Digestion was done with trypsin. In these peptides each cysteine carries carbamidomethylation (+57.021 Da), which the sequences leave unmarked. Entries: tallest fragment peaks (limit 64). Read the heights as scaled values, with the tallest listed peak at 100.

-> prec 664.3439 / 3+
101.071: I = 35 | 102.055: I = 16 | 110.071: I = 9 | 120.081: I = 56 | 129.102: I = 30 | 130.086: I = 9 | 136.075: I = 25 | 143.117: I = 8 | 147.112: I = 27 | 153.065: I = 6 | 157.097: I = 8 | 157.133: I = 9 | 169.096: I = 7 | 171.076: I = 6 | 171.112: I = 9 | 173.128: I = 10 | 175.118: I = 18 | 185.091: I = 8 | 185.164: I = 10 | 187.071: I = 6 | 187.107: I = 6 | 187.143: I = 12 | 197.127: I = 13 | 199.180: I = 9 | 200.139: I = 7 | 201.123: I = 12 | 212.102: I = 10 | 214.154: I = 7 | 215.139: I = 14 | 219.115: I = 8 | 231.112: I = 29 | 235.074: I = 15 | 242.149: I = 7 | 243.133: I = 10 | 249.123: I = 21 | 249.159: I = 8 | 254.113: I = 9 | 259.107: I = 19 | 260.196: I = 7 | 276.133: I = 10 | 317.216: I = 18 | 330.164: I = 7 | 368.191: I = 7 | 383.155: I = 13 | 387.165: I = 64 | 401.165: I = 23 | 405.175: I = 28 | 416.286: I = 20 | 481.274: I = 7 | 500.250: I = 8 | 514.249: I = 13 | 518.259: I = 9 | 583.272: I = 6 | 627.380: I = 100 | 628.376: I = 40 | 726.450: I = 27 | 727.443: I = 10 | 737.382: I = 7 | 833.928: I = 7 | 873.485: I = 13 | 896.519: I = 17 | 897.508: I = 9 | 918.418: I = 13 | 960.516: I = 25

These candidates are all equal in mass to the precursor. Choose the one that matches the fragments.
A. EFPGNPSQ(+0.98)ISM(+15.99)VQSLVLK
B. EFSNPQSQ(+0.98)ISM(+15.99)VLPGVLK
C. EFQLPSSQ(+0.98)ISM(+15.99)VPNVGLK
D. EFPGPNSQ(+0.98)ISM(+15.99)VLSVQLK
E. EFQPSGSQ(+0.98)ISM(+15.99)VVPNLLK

C, namely EFQLPSSQ(+0.98)ISM(+15.99)VPNVGLK. b and y ions with a match: 2 for A, 3 for B, 12 for C, 2 for D and 4 for E.

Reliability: 95%
What each peak is: Q immonium at 101.071 | a1 at 102.055 | F immonium at 120.081 | y1-18 at 129.102 | y1-17 at 130.086 | int GL-28 at 143.117 | y1 at 147.112 | int VG at 157.097 | int GL at 171.112 | int IS-28 at 173.128 | int PS at 185.091 | int VP at 197.127 | int IS at 201.123 | int PN at 212.102 | int QL-28 at 214.154 | int Q(+0.98)I-28 at 215.139 | int SM(+15.99) at 235.074 | int QL at 242.149 | int Q(+0.98)I at 243.133 | a2 at 249.123 | b2-18 at 259.107 | y2 at 260.196 | int FQ at 276.133 | y3 at 317.216 | int SQ(+0.98)I at 330.164 | int PNVG at 368.191 | b3-18 at 387.165 | int PSSQ(+0.98) at 401.165 | b3 at 405.175 | y4 at 416.286 | int PNVGL at 481.274 | b4-18 at 500.250 | int PSSQ(+0.98)I at 514.249 | b4 at 518.259 | y6 at 627.380 | y7 at 726.450 | y14^2+ at 737.382 | y8 at 873.485 | y9-64 at 896.519 | b8 at 918.418 | y9 at 960.516